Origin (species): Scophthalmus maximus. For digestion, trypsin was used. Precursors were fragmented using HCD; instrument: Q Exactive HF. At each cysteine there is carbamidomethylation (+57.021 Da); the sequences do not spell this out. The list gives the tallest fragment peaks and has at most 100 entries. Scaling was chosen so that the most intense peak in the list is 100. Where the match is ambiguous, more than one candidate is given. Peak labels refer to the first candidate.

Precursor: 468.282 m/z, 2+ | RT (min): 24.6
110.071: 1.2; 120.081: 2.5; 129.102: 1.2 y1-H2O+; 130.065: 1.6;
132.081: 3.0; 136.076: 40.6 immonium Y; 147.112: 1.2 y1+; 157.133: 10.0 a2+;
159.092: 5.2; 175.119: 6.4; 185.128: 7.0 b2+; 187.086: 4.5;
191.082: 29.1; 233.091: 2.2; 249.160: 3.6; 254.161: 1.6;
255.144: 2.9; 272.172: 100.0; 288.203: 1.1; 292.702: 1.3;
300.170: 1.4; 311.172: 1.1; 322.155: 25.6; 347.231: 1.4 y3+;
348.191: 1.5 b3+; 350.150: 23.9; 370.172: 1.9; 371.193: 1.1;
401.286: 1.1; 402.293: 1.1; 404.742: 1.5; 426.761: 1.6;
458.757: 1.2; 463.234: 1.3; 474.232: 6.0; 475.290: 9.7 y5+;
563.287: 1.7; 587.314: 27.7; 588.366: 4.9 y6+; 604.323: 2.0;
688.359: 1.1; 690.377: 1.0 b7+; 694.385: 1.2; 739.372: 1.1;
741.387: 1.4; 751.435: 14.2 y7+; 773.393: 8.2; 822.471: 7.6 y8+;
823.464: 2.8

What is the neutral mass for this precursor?
A neutral mass of 934.549 Da follows from (m/z − 1.00728) × 2.

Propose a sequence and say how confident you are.
- LAYIGATVK [near certain, 99%]

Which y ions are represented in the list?
y1, y3, y5, y6, y7 and y8.

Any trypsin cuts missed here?
None.

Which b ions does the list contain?
b2, b3 and b7.